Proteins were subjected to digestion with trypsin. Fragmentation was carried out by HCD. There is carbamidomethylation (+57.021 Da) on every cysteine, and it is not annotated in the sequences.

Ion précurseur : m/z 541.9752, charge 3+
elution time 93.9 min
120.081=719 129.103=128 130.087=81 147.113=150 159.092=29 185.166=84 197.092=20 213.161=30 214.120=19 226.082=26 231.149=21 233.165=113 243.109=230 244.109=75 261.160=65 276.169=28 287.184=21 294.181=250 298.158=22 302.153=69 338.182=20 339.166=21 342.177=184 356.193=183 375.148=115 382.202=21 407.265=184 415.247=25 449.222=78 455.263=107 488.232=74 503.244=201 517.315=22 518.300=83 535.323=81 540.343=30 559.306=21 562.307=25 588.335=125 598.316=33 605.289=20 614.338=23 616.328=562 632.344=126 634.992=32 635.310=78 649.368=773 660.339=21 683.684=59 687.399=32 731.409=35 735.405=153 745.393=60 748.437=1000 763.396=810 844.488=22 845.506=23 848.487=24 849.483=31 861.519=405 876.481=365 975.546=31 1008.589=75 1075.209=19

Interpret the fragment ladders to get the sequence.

From precursor m/z 541.9752 and charge 3+, the neutral mass comes to 1622.904 Da.

y series, read from the C-terminus, starting from water plus a proton (19.018):
y1 147.113: +128.095 = K
y2 294.181: +147.068 = F
y3 407.265: +113.084 = L/I
y4 535.323: +128.058 = Q
y5 649.368: +114.045 = N
y6 748.437: +99.069 = V
y7 861.519: +113.082 = L/I
y8 1008.589: +147.070 = F
Gap from the last y ion to MH+: 615.32 = unidentified residues

b fragments, read from the N-terminus, starting with one proton (1.007):
b 503.244: +502.237 = unidentified residues
b 616.328: +113.084 = L/I
b 763.396: +147.068 = F
b 876.481: +113.085 = L/I
b 975.546: +99.065 = V

Together the steps give (502.237 Da)LFLVNQLFK, with each open stretch written as its mass. Read L as L or I.

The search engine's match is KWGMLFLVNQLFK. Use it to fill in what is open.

502.237 = KWGM (calculated 502.236)
The peptide's calculated mass is 1622.901 Da.

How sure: 0.99
Matched peaks: 748.44: y(6), 763.40: b(6), 649.37: y(5), 120.08: imm F, 616.33: b(5), 861.52: y(7), 876.48: b(7), 294.18: y(2), 243.11: int. NQ, 503.24: b(4), 342.18: int. VNQ, 407.27: y(3), 356.19: int. NQL, 735.41: a(6), 147.11: y(1), 129.10: y(1)-H2O, 632.34: y(5)-NH3, 588.34: a(5), 375.15: int. WGM, 233.17: int. LF-CO, 455.26: int. LVNQ, 185.17: int. LV-CO, 518.30: y(4)-NH3, 130.09: y(1)-NH3, 535.32: y(4), 449.22: int. GMLF, 244.11: int. WG, 1008.59: y(8), 488.23: int. WGML, 302.15: int. GML, 261.16: int. LF, 745.39: b(6)-H2O, 731.41: y(6)-NH3, 598.32: b(5)-H2O, 975.55: b(8), 213.16: int. LV, 159.09: imm W, 276.17: y(2)-H2O, 848.49: a(7), 844.49: y(7)-NH3, 298.16: b(2)-NH3, 517.32: y(4)-H2O, 287.18: a(2), 382.20: b(6)++, 214.12: int. VN